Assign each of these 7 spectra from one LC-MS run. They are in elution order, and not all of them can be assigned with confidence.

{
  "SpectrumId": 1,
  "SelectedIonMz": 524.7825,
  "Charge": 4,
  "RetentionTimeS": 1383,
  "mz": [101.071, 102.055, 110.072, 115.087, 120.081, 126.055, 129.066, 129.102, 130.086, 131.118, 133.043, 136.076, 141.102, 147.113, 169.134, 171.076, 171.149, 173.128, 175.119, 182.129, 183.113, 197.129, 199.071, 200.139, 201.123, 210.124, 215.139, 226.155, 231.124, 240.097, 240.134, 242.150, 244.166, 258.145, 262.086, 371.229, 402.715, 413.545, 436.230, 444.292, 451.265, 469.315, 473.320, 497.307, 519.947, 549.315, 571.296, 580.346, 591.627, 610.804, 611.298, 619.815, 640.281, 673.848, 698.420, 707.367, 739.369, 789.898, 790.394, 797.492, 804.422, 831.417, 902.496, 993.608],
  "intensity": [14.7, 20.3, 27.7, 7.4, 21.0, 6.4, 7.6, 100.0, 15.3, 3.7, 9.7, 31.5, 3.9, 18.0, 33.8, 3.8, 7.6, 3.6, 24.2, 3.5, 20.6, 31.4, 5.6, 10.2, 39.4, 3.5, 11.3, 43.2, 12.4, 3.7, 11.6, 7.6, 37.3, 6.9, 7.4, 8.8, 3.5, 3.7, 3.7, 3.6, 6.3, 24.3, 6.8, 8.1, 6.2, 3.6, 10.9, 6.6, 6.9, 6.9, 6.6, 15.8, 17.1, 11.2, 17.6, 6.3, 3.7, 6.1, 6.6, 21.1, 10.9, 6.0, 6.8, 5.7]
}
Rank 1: IKELN(+0.98)NTC(+57.02)EPVVTQPKPK
Conf.: moderate
Lower-ranked matches: IKELNN(+0.98)TC(+57.02)EPVVTQPKPK (very weak)
Localization is not certain.
Source protein: Heat shock protein 105 kDa (HSPH1, Q92598)
Ion assignments for the first candidate:
y1-H2O+: 129.102
y2-H2O+: 226.155
y2+: 244.166
y4+: 469.315
y7+: 797.492
immonium E: 102.055
y1+: 147.113
y6+: 698.420
y1-NH3+: 130.086
immonium Q: 101.071
immonium C(cam): 133.043
b3+: 371.229
y9++: 497.307
y5-NH3+: 580.346
y9+: 993.608

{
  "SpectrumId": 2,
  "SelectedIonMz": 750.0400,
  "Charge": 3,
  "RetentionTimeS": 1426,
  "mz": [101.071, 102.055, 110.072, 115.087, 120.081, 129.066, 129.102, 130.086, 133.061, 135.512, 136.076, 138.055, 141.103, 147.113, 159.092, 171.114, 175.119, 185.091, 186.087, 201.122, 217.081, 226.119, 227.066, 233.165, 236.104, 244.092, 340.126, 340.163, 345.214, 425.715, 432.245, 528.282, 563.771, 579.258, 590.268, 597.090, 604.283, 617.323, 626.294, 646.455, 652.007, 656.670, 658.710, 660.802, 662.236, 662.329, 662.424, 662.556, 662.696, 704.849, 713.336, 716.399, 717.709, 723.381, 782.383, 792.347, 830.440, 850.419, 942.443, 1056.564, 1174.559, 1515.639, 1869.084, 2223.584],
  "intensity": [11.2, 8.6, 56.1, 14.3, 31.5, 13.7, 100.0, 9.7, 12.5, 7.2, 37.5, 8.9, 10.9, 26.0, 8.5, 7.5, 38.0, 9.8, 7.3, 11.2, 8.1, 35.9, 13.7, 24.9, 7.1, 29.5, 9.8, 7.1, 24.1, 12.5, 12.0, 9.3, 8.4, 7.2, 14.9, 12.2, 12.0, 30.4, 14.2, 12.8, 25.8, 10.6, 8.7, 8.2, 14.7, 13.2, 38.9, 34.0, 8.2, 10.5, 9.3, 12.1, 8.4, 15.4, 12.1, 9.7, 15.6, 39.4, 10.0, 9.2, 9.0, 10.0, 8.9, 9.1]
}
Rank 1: FILHHSDPASSPQ(+0.98)NVANSPTK
Conf.: weak
Lower-ranked matches: FILHHSDPASSPQNVANSPTK selected as M+1 (weak)
A deamidated peptide is hard to tell from a heavier isotope of the unmodified one.
Source protein: Thioredoxin domain-containing protein 11 (TXNDC11, Q6PKC3)
Ion assignments for the first candidate:
y1-H2O+: 129.102
immonium H: 110.072
b7+: 850.419
immonium F: 120.081
y6+: 617.323
y1+: 147.113
a2+: 233.165
y3+: 345.214
y8+: 830.440
b7++: 425.715
y7+: 716.399
y4+: 432.245
y9-NH3+: 942.443
int HSD: 340.126
y1-NH3+: 130.086
y5-H2O+: 528.282
b11-H2O+: 1174.559
y11-NH3++: 563.771

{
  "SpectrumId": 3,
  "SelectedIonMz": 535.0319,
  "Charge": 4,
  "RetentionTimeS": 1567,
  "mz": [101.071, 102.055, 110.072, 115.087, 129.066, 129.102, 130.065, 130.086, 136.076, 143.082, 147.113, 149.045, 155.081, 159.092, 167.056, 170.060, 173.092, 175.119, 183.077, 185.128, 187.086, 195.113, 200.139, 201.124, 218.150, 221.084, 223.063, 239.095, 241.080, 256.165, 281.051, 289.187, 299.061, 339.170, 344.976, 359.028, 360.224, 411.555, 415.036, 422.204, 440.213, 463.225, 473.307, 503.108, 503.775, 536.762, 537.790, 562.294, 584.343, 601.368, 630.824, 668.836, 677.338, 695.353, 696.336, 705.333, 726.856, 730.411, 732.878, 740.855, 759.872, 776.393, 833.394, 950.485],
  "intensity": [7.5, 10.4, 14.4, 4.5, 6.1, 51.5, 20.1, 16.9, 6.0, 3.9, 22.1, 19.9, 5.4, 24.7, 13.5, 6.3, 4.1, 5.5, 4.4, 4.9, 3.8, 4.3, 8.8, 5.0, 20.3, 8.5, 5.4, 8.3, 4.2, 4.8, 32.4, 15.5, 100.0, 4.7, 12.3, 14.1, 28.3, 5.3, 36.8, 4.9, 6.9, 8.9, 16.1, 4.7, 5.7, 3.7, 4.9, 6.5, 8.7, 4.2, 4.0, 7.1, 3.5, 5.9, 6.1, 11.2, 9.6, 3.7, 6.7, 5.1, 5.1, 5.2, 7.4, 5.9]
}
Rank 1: EAKEQHQKLWEEQLAAAK
Conf.: strong
Lower-ranked matches: -
Mods: none; Source protein: Glucosidase 2 subunit beta (PRKCSH, P14314)
Ion assignments:
y1-H2O+: 129.102
y4+: 360.224
immonium W: 159.092
y1+: 147.113
y2+: 218.150
y1-NH3+: 130.086
y5+: 473.307
y3+: 289.187
immonium H: 110.072
b6-H2O+: 705.333
a1+: 102.055
y2-H2O+: 200.139
y6-NH3+: 584.343
immonium Q: 101.071
b7-H2O+: 833.394
b4-H2O+: 440.213
b11-H2O++: 695.353
b12-H2O++: 759.872
y2-NH3+: 201.124
b9-H2O++: 537.790
int LAA: 256.165
b2-H2O+: 183.077
y6+: 601.368
a2+: 173.092
b10-H2O++: 630.824
y7+: 730.411

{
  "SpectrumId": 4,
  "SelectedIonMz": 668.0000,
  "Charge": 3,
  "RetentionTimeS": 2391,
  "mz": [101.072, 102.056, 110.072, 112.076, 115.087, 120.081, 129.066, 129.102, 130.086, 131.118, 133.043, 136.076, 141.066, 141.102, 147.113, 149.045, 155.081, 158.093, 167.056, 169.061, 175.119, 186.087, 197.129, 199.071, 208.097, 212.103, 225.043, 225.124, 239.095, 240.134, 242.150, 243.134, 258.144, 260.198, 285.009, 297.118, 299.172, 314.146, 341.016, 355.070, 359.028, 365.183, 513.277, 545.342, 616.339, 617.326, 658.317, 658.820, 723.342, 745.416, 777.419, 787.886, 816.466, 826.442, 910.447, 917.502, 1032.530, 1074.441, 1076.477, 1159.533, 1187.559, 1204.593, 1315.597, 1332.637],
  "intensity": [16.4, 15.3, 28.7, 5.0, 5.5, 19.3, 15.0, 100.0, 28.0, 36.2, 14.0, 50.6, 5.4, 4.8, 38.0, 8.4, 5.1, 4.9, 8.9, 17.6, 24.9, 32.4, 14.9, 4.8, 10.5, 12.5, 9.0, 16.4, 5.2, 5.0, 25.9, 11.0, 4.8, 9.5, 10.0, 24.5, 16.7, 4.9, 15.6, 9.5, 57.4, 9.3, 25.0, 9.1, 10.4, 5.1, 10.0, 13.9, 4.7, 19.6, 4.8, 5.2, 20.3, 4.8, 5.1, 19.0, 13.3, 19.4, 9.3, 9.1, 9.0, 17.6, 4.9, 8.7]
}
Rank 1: LQGQLEQGDDTAAERLEK selected as M+1
Conf.: strong
Lower-ranked matches: -
Mods: none; Source protein: ATP-binding cassette sub-family F member 1 (ABCF1, Q8NE71)
Ion assignments:
y1-H2O+: 129.102
y1+: 147.113
y1-NH3+: 130.086
b2+: 242.150
y7+: 816.466
y6+: 745.416
y8+: 917.502
y11+: 1204.593
b3+: 299.172
immonium Q: 101.072
b2-NH3+: 225.124
immonium E: 102.056
y12-NH3++ 13C: 658.820
y9+: 1032.530
y12-NH3++: 658.317
y4+: 545.342
y11-NH3+: 1187.559
y12+: 1332.637
y14++: 787.886
y12-NH3+: 1315.597
int QGQ: 314.146
y2-H2O+: 258.144

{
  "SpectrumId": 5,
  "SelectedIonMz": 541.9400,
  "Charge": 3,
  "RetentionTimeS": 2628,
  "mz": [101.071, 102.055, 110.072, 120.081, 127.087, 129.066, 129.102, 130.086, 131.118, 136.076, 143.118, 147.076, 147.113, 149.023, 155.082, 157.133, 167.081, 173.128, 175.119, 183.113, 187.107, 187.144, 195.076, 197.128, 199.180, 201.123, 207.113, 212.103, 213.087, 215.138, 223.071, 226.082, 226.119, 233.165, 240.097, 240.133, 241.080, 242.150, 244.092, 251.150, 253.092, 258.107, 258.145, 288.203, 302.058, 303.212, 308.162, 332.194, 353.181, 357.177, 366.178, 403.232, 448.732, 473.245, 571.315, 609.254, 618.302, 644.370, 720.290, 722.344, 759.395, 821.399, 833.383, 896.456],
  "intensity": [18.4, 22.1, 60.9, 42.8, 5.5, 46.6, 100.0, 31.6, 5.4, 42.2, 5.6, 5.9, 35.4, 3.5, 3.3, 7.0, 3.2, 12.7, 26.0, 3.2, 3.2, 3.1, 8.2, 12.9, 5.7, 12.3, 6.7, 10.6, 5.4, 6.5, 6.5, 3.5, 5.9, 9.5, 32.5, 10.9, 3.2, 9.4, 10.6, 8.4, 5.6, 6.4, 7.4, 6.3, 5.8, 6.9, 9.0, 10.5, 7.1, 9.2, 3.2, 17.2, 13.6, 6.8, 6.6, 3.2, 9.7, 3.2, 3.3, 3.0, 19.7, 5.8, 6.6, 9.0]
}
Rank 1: EQLQDLHDQIAGQK selected as M+1
Conf.: weak
Lower-ranked matches: EQLQ(+0.98)DLHDQIAGQK (weak)
A deamidated peptide is hard to tell from a heavier isotope of the unmodified one.
Source protein: Golgin subfamily A member 5 (GOLGA5, Q8TBA6)
Ion assignments for the first candidate:
y1-H2O+: 129.102
immonium H: 110.072
y1+: 147.113
b2-H2O+: 240.097
y1-NH3+: 130.086
a1+: 102.055
y7+: 759.395
immonium Q: 101.071
y4+: 403.232
y8++: 448.732
y3+: 332.194
y11-NH3++: 618.302
int IAG: 242.150
int LQD: 357.177
y8+: 896.456
y2-NH3+: 258.145
b3-H2O+: 353.181
b2+: 258.107
int DLH: 366.178
y6+: 644.370
b2-NH3+: 241.080

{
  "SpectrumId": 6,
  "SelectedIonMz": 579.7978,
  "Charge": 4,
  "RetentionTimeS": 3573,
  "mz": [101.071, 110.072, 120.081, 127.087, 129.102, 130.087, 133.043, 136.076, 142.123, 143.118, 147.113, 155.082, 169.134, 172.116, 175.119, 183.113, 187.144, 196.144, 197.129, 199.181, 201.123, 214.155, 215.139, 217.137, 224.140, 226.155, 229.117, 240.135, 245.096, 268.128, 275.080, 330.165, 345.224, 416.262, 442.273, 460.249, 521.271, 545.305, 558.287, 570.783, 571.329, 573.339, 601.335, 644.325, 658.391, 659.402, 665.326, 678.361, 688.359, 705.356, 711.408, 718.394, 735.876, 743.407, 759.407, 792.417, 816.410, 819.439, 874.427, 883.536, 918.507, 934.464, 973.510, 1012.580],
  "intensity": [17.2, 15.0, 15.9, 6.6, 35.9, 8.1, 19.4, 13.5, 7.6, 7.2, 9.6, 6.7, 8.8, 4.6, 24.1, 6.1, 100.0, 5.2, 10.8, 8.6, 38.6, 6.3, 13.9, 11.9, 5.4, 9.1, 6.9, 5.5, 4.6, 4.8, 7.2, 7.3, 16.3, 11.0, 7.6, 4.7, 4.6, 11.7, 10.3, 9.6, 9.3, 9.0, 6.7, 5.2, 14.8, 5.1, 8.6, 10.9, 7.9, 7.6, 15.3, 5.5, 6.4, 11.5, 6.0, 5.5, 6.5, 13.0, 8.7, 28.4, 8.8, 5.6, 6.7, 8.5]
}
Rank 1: TIDLC(+57.02)NNPM(+15.99)TKEPKLEAAVR
Conf.: very strong
Lower-ranked matches: -
Mods: carbamidomethylation on C5 and oxidation on M9; Source protein: UDP-glucose:glycoprotein glucosyltransferase 1 (UGGT1, Q9NYU2)
Ion assignments:
a2+: 187.144
y8+: 883.536
y1+: 175.119
immonium C(cam): 133.043
y3+: 345.224
y13-CH4SO++: 711.408
y6+: 658.391
b2+: 215.139
y5+: 545.305
y13++: 743.407
y4+: 416.262
b2-H2O+: 197.129
y9+: 1012.580
y8++: 442.273
b3+: 330.165

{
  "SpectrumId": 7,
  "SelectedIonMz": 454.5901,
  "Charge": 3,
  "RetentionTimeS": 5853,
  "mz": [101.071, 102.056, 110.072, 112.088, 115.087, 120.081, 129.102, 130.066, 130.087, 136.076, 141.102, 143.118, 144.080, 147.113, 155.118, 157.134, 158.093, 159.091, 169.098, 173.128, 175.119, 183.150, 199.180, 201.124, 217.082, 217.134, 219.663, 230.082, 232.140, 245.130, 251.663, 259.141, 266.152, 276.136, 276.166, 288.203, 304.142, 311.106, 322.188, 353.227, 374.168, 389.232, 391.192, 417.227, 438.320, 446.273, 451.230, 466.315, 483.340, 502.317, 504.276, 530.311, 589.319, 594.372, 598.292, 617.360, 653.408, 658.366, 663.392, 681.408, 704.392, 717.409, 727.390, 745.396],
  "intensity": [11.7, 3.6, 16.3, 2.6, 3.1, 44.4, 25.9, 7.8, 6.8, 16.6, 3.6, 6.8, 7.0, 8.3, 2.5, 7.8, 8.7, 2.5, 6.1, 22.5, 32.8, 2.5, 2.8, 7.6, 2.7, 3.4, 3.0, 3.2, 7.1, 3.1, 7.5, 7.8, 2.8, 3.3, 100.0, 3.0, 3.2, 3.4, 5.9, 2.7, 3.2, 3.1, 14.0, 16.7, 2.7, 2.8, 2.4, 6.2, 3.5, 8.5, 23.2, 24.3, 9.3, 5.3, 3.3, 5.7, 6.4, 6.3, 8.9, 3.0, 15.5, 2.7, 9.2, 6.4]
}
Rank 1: M(+15.99)RLLQSLLDTR
Conf.: very strong
Lower-ranked matches: -
Mods: oxidation on M1; Source protein: Protein flightless-1 homolog (FLII, Q13045)
Ion assignments:
y2+: 276.166
y1+: 175.119
b4+: 530.311
y4+: 504.276
int SL-CO: 173.128
b3+: 417.227
y6+: 704.392
y3+: 391.192
immonium Q: 101.071
b6-H2O+: 727.390
y1-NH3+: 158.093
a4+: 502.317
y2-NH3+: 259.141
int SL: 201.124
b6+: 745.396
b5+: 658.366
b4-CH4SO+: 466.315
y5+: 617.360
b5-CH4SO+: 594.372
y3-NH3+: 374.168
b2+: 304.142
a3+: 389.232
b3-CH4SO+: 353.227
a6+: 717.409
int DT: 217.082
immonium R-NH3: 112.088

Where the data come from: Organism(s): Homo sapiens. Sample conditions: material: primary fibroblasts; treatment: interleukin 1-beta; extract: cytoplasmic fraction; method: Q Exactive, data-dependent, label-free. Digestion enzyme: trypsin. Method used for fragmentation: HCD.